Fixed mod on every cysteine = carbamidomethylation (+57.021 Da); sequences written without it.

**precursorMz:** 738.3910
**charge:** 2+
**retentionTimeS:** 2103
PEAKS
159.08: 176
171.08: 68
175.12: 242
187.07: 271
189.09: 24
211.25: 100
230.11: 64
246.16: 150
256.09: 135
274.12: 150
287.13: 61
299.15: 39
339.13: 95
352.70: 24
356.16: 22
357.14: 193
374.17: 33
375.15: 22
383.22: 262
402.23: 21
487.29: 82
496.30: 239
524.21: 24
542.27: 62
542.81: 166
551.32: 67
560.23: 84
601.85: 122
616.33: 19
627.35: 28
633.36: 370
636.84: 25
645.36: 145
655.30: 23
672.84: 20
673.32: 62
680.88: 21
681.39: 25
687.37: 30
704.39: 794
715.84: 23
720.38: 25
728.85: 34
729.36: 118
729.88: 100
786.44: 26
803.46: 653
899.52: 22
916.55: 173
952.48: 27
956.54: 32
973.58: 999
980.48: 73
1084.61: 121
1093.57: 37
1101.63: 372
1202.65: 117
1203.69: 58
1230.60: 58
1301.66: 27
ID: DASTQGLVAHLHAR
Certainty: confident, 99%
Bond coverage: 13 of 13
Taxon: Brucella abortus
Annotated peaks:
159.08: a2
171.08: internal-ST-H2O
175.12: y1
187.07: b2
189.09: internal-ST
230.11: internal-TQ
246.16: y2
256.09: b3-H2O
287.13: internal-TQG
357.14: b4-H2O
374.17: internal-STQG
375.15: b4
383.22: y3
402.23: y7++
487.29: y9++
496.30: y4
542.81: y10-NH3++
551.32: y10++
560.23: b6
601.85: y11++
616.33: y5-NH3
633.36: y5
636.84: y12-NH3++
645.36: y12++
655.30: b7-H2O
673.32: b7
680.88: y13++
687.37: y6-NH3
704.39: y6
729.88: p-NH3++
786.44: y7-NH3
803.46: y7
899.52: y8-NH3
916.55: y8
952.48: a10
956.54: y9-NH3
973.58: y9
980.48: b10
1084.61: y10-NH3
1093.57: b11
1101.63: y10
1301.66: b13

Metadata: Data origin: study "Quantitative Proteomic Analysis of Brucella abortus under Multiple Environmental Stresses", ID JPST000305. The sample originates from Brucella abortus. Sample details: strain: 104-M; material: cells. The digestion used trypsin. Data acquired on Q Exactive.